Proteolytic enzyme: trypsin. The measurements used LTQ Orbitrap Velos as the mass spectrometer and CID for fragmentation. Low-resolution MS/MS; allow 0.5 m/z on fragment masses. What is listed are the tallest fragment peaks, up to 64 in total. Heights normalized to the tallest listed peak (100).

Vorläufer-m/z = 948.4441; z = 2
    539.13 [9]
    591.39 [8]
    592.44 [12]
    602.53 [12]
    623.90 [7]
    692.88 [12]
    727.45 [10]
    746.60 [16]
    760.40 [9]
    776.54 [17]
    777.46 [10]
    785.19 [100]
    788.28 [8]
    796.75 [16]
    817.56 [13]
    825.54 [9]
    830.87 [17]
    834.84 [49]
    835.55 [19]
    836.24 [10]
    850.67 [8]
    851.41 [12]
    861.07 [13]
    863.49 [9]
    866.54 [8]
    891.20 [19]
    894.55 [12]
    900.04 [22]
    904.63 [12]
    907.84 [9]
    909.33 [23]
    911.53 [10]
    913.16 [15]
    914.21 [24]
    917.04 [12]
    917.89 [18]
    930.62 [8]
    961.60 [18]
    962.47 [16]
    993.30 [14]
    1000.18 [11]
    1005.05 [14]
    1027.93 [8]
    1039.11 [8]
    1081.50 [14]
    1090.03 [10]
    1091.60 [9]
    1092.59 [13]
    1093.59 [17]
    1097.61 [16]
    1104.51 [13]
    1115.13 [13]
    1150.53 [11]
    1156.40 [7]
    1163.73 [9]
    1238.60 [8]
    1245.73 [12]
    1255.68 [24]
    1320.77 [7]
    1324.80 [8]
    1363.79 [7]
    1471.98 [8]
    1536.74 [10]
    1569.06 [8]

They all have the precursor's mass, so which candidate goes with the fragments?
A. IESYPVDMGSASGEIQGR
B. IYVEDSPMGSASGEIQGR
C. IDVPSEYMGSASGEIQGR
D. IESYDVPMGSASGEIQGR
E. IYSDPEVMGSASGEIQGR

C, sequence IDVPSEYMGSASGEIQGR.

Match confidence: near certain, 99%
Ions assigned: 602.53 = y5, 692.88 = y13++, 746.60 = y7, 785.19 = y15++, 817.56 = y8, 834.84 = y16++, 904.63 = y9, 961.60 = y10, 1092.59 = y11, 1150.53 = b11, 1238.60 = y12-NH3, 1255.68 = y12, 1536.74 = b15